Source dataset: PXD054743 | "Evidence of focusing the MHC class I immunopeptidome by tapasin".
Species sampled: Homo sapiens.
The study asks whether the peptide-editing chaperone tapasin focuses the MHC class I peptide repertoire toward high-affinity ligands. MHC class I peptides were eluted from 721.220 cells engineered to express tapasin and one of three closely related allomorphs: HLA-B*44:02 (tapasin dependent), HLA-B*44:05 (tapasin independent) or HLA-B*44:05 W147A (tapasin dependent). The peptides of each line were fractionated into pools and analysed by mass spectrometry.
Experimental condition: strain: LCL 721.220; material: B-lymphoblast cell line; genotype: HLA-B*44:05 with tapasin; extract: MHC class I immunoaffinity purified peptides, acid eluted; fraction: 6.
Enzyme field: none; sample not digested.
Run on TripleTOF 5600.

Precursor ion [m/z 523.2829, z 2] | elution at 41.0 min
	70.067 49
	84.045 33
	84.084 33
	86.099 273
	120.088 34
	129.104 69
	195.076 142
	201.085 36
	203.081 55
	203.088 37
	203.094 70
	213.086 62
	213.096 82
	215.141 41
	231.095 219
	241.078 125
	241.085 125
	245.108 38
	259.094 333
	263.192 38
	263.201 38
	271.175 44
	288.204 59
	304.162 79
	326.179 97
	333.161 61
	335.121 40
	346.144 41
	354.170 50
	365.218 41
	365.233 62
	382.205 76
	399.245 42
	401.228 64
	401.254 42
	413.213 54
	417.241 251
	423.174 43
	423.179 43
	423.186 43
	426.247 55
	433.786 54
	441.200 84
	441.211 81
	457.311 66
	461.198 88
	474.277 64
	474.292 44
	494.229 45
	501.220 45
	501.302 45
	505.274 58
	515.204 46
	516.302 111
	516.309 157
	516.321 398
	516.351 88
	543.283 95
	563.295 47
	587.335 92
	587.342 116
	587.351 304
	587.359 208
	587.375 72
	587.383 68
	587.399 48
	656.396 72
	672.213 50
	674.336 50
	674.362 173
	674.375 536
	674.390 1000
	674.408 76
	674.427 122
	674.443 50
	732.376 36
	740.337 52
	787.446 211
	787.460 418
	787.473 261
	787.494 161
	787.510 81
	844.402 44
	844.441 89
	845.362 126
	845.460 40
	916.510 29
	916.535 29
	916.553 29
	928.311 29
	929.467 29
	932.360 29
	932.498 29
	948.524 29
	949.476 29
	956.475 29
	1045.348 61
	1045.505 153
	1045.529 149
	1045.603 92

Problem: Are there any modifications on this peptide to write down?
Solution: None to report.

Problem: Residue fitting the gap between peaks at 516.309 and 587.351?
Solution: Peak-to-peak difference 71.042; matches alanine (A), residue mass 71.037.

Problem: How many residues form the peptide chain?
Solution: 9 residues in total.

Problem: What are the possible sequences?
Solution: EELSAVERL
Match probability: 99%

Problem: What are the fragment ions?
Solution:
- 288.204: y(2)
- 417.241: y(3)
- 516.309: y(4)
- 587.351: y(5)
- 674.390: y(6)
- 787.473: y(7)
- 916.510: y(8)
- 259.094: b(2)
- 271.175: y(2)-NH3
- 241.085: b(2)-H2O
- 354.170: b(3)-H2O
- 441.200: b(4)-H2O
- 740.337: b(7)-H2O
- 231.095: a(2)
- 84.045: imm E-H2O
- 86.099: imm L/I

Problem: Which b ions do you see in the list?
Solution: b2.

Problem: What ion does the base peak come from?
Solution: Assignment for m/z 674.390: y(6), i.e. the last 6 residues (SAVERL), charge 1+.

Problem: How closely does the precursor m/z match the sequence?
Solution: The error is +5.8 ppm, given a calculated m/z of 523.2798.